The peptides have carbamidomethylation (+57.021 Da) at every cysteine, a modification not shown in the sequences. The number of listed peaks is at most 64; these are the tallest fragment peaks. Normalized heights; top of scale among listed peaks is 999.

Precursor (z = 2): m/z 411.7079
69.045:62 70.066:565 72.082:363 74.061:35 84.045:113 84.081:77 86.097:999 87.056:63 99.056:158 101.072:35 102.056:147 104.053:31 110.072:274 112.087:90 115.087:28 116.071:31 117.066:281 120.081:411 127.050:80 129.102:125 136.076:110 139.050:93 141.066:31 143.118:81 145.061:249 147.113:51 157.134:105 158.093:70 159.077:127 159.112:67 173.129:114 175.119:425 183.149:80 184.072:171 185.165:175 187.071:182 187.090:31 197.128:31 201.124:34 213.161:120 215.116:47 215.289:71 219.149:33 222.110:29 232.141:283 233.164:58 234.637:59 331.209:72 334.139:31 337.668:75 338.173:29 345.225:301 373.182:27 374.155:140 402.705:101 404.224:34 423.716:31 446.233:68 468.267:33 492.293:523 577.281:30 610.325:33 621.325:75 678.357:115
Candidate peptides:
1. GSGEFLGR, 99%
Modifications: none; Chemical formula: C35H55N11O12; Precursor mass error: -2.3 ppm; Intensity explained: 55%; Bonds covered: 5 of 7; Protein's organism: Frankia alni
Fragment assignments: 84.045: imm E-18, 86.097: imm L/I, 102.056: imm E, 112.087: imm R-17, 117.066: a2, 120.081: imm F, 127.050: b2-18, 145.061: b2, 158.093: y1-17, 159.077: int. GE-28, 175.119: y1, 184.072: b3-18, 187.071: int. GE, 215.116: y2-17, 232.141: y2, 334.139: int. GEF, 345.225: y3, 402.705: precursor-18^2+, 492.293: y4, 678.357: y6

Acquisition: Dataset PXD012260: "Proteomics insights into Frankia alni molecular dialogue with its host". Organism(s): Frankia alni ACN14a. Sample details: strain: ACN14a. Proteolytic enzyme: trypsin. The peptides were measured on Q Exactive.